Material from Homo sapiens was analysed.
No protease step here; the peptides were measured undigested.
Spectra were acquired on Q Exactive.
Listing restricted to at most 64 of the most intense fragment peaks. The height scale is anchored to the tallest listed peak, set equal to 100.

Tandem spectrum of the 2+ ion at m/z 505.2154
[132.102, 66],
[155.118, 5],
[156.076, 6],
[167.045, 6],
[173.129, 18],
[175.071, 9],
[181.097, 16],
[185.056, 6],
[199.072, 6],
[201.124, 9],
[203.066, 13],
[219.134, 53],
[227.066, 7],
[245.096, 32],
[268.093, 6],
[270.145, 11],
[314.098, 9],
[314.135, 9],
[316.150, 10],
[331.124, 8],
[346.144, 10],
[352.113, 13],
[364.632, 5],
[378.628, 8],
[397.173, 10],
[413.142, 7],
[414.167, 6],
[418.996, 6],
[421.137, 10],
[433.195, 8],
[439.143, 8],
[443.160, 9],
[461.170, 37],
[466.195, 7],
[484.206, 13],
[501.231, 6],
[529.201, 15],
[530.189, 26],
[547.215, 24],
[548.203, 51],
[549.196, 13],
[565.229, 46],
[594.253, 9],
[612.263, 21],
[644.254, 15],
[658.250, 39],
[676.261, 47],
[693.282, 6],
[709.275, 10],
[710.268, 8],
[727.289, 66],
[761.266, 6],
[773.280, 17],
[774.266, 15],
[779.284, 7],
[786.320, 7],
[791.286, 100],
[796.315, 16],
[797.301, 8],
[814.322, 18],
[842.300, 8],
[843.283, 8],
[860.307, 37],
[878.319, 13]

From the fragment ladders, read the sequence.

Taking the precursor at m/z 505.2154 with its charge of 2+, we get a neutral mass of 1008.416 Da.

In the b series, reading runs from the N-terminus and begins at a proton (1.007):
b2 245.096: +244.089 = maybe D + E, or M(+15.99) + P; order not shown
b3 346.144: +101.048 = T
b4 461.170: +115.026 = D
b5 548.203: +87.033 = S
b6 676.261: +128.058 = Q
b7 791.286: +115.025 = D
b8 878.319: +87.033 = S
Mass difference, last b ion to MH+ minus H2O: 113.09 = L/I

That gives {244.089}TDSQDSL; these steps do not settle the rest. Leu and Ile weigh the same, so both are written L.

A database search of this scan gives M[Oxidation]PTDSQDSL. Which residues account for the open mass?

Gap 244.089 -> M[Oxidation]P (244.088)
The whole peptide comes to 1008.407 Da, against 1008.416 measured.

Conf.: fairly high
Competing matches: PM[Oxidation]TDSQDSL, very low
Peaks accounted for (best match):
132.10,y1
175.07,int(DS-CO)
181.10,b2-CH4SO
185.06,int(DS-H2O)
201.12,y2-H2O
203.07,int(DS)
219.13,y2
245.10,b2
314.14,int(PTD)
316.15,y3-H2O
331.12,int(DSQ)
346.14,b3
397.17,b4-CH4SO
443.16,b4-H2O
461.17,b4
484.21,b5-CH4SO
530.19,b5-H2O
548.20,b5
612.26,b6-CH4SO
644.25,int(PTDSQD)
658.25,b6-H2O
676.26,b6
727.29,b7-CH4SO
773.28,b7-H2O
774.27,b7-NH3
791.29,b7
814.32,b8-CH4SO
860.31,b8-H2O
878.32,b8